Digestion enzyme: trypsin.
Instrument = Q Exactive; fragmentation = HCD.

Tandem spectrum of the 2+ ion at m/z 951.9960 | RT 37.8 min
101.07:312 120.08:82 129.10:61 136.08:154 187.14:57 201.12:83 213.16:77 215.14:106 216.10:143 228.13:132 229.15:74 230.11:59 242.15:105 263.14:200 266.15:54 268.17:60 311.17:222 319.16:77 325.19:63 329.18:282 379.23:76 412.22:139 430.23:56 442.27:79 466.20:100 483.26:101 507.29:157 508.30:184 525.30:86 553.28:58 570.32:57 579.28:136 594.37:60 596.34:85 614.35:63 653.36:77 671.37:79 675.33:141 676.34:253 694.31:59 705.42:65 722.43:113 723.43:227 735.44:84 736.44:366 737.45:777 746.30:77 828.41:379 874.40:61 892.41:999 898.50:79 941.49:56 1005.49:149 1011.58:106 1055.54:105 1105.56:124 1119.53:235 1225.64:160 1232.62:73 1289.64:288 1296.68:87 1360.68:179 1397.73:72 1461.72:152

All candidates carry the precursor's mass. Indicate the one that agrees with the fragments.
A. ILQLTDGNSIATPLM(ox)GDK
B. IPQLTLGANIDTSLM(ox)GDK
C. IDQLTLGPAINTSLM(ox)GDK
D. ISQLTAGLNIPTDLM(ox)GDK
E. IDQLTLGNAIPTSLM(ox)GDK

D.

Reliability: 99%
Identified fragments:
  892.41 y8
  828.41 y8-CH4SO
  101.07 Imm-Q
  1289.64 y12
  329.18 b3
  1119.53 y10
  311.17 b3-H2O
  1360.68 y13
  1225.64 y12-CH4SO
  1461.72 y14
  1005.49 y9
  579.28 y5
  1011.58 b10
  1055.54 y10-CH4SO
  242.15 internal AGL
  466.20 y4
  1296.68 y13-CH4SO
  525.30 b5-H2O
  596.34 b6-H2O
  201.12 b2
  671.37 b7
  442.27 b4
  898.50 b9
  319.16 y3
  653.36 b7-H2O
  1232.62 y11
  1397.73 y14-CH4SO
  325.19 internal NIP
  614.35 b6
  129.10 y1-H2O
  874.40 y8-H2O
  694.31 y6
  230.11 internal TAG
  941.49 y9-CH4SO
  430.23 internal SQLT